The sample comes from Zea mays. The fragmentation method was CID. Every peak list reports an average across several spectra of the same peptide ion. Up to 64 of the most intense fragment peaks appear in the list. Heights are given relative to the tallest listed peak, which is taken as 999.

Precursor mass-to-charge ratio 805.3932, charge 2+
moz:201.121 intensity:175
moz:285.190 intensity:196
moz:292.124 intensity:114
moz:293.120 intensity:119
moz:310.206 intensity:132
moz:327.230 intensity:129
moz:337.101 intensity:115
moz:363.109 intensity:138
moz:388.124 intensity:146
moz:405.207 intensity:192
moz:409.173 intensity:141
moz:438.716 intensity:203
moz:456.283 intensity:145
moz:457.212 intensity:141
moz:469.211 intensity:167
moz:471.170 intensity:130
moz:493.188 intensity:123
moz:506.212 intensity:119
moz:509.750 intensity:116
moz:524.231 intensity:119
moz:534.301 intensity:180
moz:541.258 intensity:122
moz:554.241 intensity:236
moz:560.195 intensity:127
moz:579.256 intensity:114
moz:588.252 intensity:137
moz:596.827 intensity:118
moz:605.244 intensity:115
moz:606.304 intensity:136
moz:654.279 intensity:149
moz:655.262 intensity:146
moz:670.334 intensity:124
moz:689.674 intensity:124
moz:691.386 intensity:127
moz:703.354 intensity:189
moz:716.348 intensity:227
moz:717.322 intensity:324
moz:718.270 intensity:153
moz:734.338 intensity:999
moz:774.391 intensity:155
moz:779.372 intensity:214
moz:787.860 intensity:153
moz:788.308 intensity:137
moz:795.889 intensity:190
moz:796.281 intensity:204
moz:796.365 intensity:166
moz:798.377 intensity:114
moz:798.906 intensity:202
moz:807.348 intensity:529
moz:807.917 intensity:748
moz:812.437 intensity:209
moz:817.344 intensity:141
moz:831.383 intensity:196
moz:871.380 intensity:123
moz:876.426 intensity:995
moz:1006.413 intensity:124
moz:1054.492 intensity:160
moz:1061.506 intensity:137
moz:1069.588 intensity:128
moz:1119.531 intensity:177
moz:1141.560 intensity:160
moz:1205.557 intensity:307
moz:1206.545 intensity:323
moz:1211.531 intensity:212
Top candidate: YQLSGGQPPNVFM(+15.99)R
Confidence: firm
Mods: oxidation on M13
Monoisotopic mass: 1608.7719 Da
Bond coverage: 6 of 13
Annotation: 292.124 is b2; 405.207 is b3; 438.716 is y7 2+; 469.211 is y3; 717.322 is b7-NH3; 734.338 is b7; 779.372 is y6; 796.365 is precursor-H2O 2+; 812.437 is y7-CH4SO; 831.383 is b8; 876.426 is y7; 1061.506 is y9; 1141.560 is b11; 1205.557 is y11; 1206.545 is y11 M+1